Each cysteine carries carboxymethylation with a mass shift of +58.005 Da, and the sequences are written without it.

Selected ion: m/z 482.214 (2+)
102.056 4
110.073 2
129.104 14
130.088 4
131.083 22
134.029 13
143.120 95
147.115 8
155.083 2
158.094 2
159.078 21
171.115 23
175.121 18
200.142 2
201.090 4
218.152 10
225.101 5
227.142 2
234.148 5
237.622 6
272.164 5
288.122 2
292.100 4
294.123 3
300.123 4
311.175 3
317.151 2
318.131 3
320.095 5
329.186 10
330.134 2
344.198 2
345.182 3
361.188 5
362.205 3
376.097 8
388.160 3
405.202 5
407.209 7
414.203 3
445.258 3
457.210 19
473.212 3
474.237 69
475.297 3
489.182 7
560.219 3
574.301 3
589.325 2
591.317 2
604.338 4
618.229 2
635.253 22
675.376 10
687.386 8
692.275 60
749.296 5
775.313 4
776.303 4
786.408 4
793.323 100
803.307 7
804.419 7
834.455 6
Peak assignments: 175.12 y1, 361.19 y3, 474.24 y4, 237.62 y4^2, 635.25 y5, 318.13 y5^2, 692.28 y6, 793.32 y7, 171.12 b2, 272.16 b3, 329.19 b4, 158.09 y1-NH3, 457.21 y4-NH3, 618.23 y5-NH3, 775.31 y7-H2O, 776.30 y7-NH3, 388.16 y7-H2O^2, 311.18 b4-H2O, 143.12 a2, 473.21 parent-H2O^2, 131.08 internal TG-CO, 159.08 internal TG, 300.12 internal P[+15.9949]GE, 320.10 internal TGC, 102.06 immonium E
Rank 1: GITGCP[+15.9949]GER
Assignment confidence: 0.90
PTMs: oxidation on P6; Bond coverage: 6 of 8; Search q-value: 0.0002; Observed mass: 962.413 Da

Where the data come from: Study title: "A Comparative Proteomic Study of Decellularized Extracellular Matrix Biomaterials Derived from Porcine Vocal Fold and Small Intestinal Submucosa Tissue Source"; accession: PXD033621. Sample origin: Sus scrofa. Conditions of this sample: material: small intestinal submucosa; treatment: decellularized (commercial). The proteins underwent trypsin digestion. Mass spectrometer used: Orbitrap Fusion.